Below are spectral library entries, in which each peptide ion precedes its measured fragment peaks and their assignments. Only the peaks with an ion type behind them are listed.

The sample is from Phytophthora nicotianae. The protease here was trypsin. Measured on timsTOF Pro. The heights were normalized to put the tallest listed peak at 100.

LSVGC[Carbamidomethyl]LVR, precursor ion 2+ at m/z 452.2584
* 547.308/10 [y4]
* 604.326/73 [y5]
* 686.366/1 [y6-NH3]
* 703.394/64 [y6]
* 772.414/7 [y7-H2O]
* 790.428/100 [y7]
Conf.: 0.99